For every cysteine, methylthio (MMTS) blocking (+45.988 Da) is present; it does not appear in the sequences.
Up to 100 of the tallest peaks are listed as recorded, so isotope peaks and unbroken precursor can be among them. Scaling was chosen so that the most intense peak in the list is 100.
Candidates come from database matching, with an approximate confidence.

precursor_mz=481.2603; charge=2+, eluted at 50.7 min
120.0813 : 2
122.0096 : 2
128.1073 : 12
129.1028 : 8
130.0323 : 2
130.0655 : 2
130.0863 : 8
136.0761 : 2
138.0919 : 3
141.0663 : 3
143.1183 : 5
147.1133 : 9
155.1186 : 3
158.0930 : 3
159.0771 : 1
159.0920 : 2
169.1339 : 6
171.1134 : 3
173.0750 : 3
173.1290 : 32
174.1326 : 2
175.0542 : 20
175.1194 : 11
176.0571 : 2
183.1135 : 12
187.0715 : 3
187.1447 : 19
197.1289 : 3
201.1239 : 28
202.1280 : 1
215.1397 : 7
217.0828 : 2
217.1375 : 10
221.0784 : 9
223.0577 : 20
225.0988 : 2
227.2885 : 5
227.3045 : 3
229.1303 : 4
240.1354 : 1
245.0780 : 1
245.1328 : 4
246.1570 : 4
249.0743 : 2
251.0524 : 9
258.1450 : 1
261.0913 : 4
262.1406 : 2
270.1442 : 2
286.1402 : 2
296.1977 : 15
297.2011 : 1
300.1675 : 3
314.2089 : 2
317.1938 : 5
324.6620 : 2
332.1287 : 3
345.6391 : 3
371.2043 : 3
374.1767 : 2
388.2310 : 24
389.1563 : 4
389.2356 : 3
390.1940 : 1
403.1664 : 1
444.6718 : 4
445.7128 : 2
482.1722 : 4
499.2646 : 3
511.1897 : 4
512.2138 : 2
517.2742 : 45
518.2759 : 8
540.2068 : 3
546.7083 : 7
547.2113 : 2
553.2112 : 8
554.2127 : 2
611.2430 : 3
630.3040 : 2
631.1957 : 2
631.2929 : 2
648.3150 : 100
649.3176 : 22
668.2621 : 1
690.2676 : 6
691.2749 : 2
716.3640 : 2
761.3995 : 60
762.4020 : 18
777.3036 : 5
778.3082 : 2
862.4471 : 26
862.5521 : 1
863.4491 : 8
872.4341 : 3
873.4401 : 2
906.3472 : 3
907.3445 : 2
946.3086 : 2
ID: VTIMEAAAR
Est. probability: 99%
Other contenders: nothing close
Molecular formula: C40H72N12O13S; Theoretical neutral mass: 960.5063 Da; Mass error: -0.2 ppm; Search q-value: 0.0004; Precursor neutral mass: 960.506 Da
Peak labels: 648.3150 is y(6) | 761.3995 is y(7) | 517.2742 is y(5) | 173.1290 is a(2) | 201.1239 is b(2) | 862.4471 is y(8) | 388.2310 is y(4) | 649.3176 is y(6) isotope | 187.1447 is internal TI-CO | 762.4020 is y(7) isotope | 296.1977 is b(3)-H2O | 183.1135 is b(2)-H2O | 175.1194 is y(1) | 217.1375 is internal IM-CO | 863.4491 is y(8) isotope | 518.2759 is y(5) isotope | 215.1397 is internal TI | 317.1938 is y(3) | 261.0913 is internal ME | 245.1328 is internal IM | 229.1303 is y(2)-NH3 | 246.1570 is y(2) | 300.1675 is y(3)-NH3 | 371.2043 is y(4)-NH3 | 499.2646 is y(5)-H2O | 389.2356 is y(4) isotope | 158.0930 is y(1)-NH3 | 332.1287 is internal MEA | 197.1289 is internal TI-H2O | 324.6620 is y(6)(2+) | 716.3640 is b(7) | 174.1326 is a(2) isotope | 631.2929 is y(6)-NH3 | 314.2089 is b(3) | 630.3040 is y(6)-H2O | 374.1767 is internal IME | 202.1280 is b(2) isotope | 403.1664 is internal MEAA | 297.2011 is b(3)-H2O isotope

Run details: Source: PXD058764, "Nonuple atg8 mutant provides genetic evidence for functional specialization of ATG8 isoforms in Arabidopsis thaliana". The specimen is from Arabidopsis thaliana. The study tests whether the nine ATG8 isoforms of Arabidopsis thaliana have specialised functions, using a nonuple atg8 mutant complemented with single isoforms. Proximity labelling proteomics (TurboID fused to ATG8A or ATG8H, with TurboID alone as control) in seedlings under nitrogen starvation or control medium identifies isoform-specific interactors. The sample: strain: Col-0; material: seedlings, 7-day-old; extract: streptavidin pull-down of biotinylated proteins, on-bead trypsin digest. Enzyme: trypsin. Which instrument and fragmentation? Orbitrap Exploris 480 and HCD.